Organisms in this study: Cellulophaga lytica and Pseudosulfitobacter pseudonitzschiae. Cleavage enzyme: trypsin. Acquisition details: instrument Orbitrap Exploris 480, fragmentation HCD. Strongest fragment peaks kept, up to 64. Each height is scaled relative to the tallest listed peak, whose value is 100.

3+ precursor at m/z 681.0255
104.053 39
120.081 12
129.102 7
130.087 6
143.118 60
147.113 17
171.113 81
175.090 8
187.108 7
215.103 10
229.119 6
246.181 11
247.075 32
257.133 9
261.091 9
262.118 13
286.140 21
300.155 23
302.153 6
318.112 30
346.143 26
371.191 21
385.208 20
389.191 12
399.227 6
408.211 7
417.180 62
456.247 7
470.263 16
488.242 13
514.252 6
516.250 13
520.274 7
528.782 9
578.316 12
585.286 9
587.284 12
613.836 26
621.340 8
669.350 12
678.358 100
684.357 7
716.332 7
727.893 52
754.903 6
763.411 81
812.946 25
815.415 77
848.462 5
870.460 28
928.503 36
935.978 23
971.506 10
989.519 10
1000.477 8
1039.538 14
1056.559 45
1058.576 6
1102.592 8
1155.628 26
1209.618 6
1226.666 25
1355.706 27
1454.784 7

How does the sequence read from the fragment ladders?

The precursor is at m/z 681.0255, its charge is 3+, and its neutral mass is 2040.055 Da.

Start at 19.018 (water plus a proton) and follow the y series from the C-terminus:
y1 147.113: +128.095 = K
y2 246.181: +99.068 = V
y 621.340: +375.159 = an unread stretch
y 678.358: +57.018 = G
y 815.415: +137.057 = H
y 928.503: +113.088 = L/I
y 1056.559: +128.056 = Q
y 1155.628: +99.069 = V
y 1355.706: +200.078 = perhaps A + E, or C + P (order unknown)
y 1454.784: +99.078 = V
From the last y ion to the intact peptide (MH+): 586.28 = an unread stretch

b ladder as read from the N-terminus, with a proton (1.007) as the base:
b2 171.113: +170.106 = perhaps A + V, or G + L/I (order unknown)
b3 302.153: +131.040 = M
b4 417.180: +115.027 = D
b5 516.250: +99.070 = V
b6 587.284: +71.034 = A

What the steps support is <gap 170.106>MDVAV<gap 200.078>VQLHG<gap 375.159>VK; they leave the rest open. Read L as L or I.

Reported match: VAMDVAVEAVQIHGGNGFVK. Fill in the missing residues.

VA weighs 170.106, for the gap of 170.106.
EA weighs 200.080, for the gap of 200.078.
GNGF weighs 375.154, for the gap of 375.159.
Calculated mass 2040.046 Da; observed 2040.055 Da.

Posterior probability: 0.99
Fragment assignments: {"imm(M)": 104.053, "imm(F)": 120.081, "y1-H2O": 129.102, "y1-NH3": 130.087, "a2": 143.118, "y1": 147.113, "b2": 171.113, "DV-CO internal": 187.108, "DV internal": 215.103, "VE internal": 229.119, "y2": 246.181, "MD internal": 247.075, "DVA internal": 286.140, "AVE internal": 300.155, "b3": 302.153, "AMD internal": 318.112, "MDV internal": 346.143, "AVEA internal": 371.191, "DVAV internal": 385.208, "VAVE internal": 399.227, "y8^2": 408.211, "b4": 417.180, "b5": 516.250, "y10-NH3^2": 520.274, "y10^2": 528.782, "y11^2": 578.316, "b6": 587.284, "y12^2": 613.836, "y6": 621.340, "y13-H2O^2": 669.350, "y7": 678.358, "y14^2": 727.893, "y15-NH3^2": 754.903, "y15^2": 763.411, "y16^2": 812.946, "y8": 815.415, "y17^2": 870.460, "y9": 928.503, "y18^2": 935.978, "y19^2": 971.506, "y10-NH3": 1039.538, "y10": 1056.559, "y11": 1155.628, "b12-NH3": 1209.618, "y13": 1355.706, "y14": 1454.784}